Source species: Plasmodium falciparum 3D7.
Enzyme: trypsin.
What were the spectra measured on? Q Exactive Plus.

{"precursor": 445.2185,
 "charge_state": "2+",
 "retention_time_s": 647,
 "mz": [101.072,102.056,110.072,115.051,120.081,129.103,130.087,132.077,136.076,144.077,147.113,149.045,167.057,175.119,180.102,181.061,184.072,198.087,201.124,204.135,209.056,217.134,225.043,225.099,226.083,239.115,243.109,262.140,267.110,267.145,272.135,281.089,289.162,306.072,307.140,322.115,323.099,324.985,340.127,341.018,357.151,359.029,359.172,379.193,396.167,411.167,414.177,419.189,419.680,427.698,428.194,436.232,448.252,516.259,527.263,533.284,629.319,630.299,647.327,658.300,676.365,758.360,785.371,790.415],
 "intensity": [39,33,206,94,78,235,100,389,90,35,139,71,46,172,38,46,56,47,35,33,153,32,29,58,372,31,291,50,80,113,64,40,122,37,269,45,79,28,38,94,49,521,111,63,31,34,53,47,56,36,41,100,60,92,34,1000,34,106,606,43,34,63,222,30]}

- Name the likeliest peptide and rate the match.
  NQNPFNR
Confidence in the match: 0.99

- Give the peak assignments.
  y4 at 533.284; y5 at 647.327; b2-NH3 at 226.083; b2 at 243.109; y1 at 175.119; y2 at 289.162; y4++ at 267.145; int. NPF at 359.172; y5-NH3 at 630.299; y3 at 436.232; y4-NH3 at 516.259; F immonium at 120.081; y2-NH3 at 272.135; y6-NH3 at 758.360; b2-H2O at 225.099; b3 at 357.151; Q immonium at 101.072; b3-NH3 at 340.127

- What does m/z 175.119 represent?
  m/z 175.119 represents y1, namely the last residue (R), charge 1+.

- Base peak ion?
  mz=533.284; ion=y4; description=the last 4 residues (PFNR), charge 1+

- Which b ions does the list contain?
  b2 and b3.